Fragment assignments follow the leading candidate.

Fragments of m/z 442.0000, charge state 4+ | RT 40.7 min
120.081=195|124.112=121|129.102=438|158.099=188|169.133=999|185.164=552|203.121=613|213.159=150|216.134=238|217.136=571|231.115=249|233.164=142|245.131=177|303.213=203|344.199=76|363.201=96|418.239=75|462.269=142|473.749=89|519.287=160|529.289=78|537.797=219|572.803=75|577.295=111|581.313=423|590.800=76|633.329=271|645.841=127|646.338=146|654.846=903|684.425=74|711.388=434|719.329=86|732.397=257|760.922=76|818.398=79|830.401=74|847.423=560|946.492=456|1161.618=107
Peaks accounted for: 654.846 y11++, 203.121 int MV-CO, 217.136 a2, 847.423 y7, 185.164 int VI-CO, 946.492 y8, 129.102 y1-H2O, 711.388 y12++, 581.313 y10++, 633.329 y5, 732.397 y6, 231.115 int MV, 216.134 int SK, 537.797 y9++, 303.213 y2, 120.081 immonium F, 245.131 b2, 519.287 y4, 213.159 int VI, 646.338 y11-NH3++, 462.269 int FSKV, 645.841 y11-H2O++, 1161.618 y10, 363.201 int FSK, 473.749 y8++, 529.289 y9-NH3++, 344.199 b3, 760.922 y13++, 418.239 y3, 572.803 y10-NH3++, 830.401 y7-NH3
Hits:
#1 LMVIFSKVDVNTDRK 90%
Formula: C78H133N21O23S
Mass error: +5.9 ppm
Bonds covered: 12 of 14
Taxon: Homo sapiens
Precursor neutral mass: 1763.971 Da

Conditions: The material is from Homo sapiens. The proteins were cleaved with trypsin. Fragmentation mode: HCD.